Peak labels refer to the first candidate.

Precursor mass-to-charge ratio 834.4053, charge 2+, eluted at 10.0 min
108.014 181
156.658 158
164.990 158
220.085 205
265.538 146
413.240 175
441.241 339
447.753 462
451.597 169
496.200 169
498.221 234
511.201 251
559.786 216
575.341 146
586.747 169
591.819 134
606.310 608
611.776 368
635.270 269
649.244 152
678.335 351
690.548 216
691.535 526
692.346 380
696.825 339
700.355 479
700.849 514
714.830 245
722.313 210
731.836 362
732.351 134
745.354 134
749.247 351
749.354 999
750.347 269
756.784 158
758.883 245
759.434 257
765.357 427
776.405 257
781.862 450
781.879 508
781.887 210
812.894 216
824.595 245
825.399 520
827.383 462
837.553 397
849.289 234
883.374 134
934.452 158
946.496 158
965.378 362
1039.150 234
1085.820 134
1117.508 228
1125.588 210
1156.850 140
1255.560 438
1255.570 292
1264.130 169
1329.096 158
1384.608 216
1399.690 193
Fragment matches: 498.221 is y4 | 635.270 is y5 +H | 722.313 is y6 +S | 1255.570 is y10 | 1384.608 is y11 +E | 749.354 is y12++ +L | 413.240 is b4 | 946.496 is b8 | 1399.690 is b12 | 700.355 is b12++ | 781.887 is b13++ +Y | 825.399 is prec-H2O++
Best hit: AVLENQKYSHTQYS
ID confidence: 99%
Precursor error: +0.6 ppm | Matched intensity: 22% | Protein match: Protein CDV3 (Cdv3, Q4VAA2) | Taxon: Mus musculus | Residues whose order the peaks leave open: A1-V2, N5-Y8, T11-Q12

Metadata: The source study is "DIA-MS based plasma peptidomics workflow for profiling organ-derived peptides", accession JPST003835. The material is from Mus musculus. Recorded for this sample: material: pancreas; extract: endogenous peptide extract. Digestion: none; peptides measured without protease treatment. The peptides were measured on timsTOF HT.